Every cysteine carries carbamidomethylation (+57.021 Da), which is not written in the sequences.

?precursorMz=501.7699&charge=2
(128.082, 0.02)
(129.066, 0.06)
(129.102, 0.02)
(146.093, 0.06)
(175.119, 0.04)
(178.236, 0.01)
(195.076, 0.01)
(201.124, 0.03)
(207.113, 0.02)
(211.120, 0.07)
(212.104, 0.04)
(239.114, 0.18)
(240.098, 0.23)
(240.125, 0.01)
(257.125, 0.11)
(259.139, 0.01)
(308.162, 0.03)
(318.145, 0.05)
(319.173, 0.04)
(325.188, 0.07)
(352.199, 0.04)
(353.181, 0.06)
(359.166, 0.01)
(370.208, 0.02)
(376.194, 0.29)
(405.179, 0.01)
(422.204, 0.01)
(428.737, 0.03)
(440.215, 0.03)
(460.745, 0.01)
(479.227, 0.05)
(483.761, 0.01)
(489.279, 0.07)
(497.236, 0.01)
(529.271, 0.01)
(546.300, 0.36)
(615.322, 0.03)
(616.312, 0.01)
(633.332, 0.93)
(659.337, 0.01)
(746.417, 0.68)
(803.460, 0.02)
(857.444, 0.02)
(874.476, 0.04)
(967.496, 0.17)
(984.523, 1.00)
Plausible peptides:
#1 QQISGLGGSR (confidence 0.90)
#2 QQLSGLGGSR (confidence 0.05)
The I/L forms fit the peaks equally well.
Modifications: none
Formula: C40H71N15O15
Theoretical neutral mass: 1001.5254 Da
Intensity explained: 65%
Cleavages seen: 8 of 9
Measured neutral mass: 1001.525 Da
Fragment assignments for the leading candidate:
m/z 175.119: y1
m/z 201.124: internal IS
m/z 239.114: b2-H2O
m/z 240.098: b2-NH3
m/z 257.125: b2
m/z 308.162: y7-H2O^2+
m/z 319.173: y3
m/z 352.199: b3-H2O
m/z 353.181: b3-NH3
m/z 359.166: y4-NH3
m/z 370.208: b3
m/z 376.194: y4
m/z 428.737: y9-H2O^2+
m/z 440.215: b4-NH3
m/z 489.279: y5
m/z 497.236: b5-NH3
m/z 529.271: y6-NH3
m/z 546.300: y6
m/z 615.322: y7-H2O
m/z 616.312: y7-NH3
m/z 633.332: y7
m/z 746.417: y8
m/z 857.444: y9-NH3
m/z 874.476: y9

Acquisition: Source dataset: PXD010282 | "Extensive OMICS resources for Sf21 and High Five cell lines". The study covers Spodoptera frugiperda and Trichoplusia ni. Experimental condition: strain: High Five; material: cells; extract: tryptic peptides, high pH reversed-phase prefractionated; method: MaxQuant Andromeda peak list, HCD FTMS. Digestion protease: trypsin. The peak lists were processed by MaxQuant, which moves fragments of known charge to their 1+ m/z.